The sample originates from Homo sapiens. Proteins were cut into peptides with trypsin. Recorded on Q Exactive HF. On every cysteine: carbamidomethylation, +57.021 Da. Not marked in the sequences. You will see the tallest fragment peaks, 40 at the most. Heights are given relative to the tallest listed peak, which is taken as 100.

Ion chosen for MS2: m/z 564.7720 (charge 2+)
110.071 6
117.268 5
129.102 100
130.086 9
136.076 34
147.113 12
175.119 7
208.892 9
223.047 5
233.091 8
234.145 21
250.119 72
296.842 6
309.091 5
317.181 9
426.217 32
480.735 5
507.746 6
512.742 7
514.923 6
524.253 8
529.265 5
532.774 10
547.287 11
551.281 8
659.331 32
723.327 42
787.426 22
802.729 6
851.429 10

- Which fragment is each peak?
  y1 = 147.113, y2 = 234.145, y5 = 551.281, y7 = 723.327, y8 = 851.429, y8++ = 426.217, y9++ = 507.746, y1-H2O = 129.102, y1-NH3 = 130.086, y3-CH4SO = 317.181, y7-CH4SO = 659.331, y8-CH4SO = 787.426, a2 = 250.119, prec-CH4SO++ = 532.774, immonium Y = 136.076

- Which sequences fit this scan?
  NYKGDVAM[Oxidation]SK
Probability correct: 99%
Competing matches: none

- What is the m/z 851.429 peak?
  Ion: y8. m/z: 851.429. Corresponds to the last 8 residues (KGDVAMSK), charge 1+.

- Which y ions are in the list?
  y1, y2, y5, y7, y8 and y9.

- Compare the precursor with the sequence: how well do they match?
  A theoretical m/z of 564.7713 puts the error at +1.2 ppm.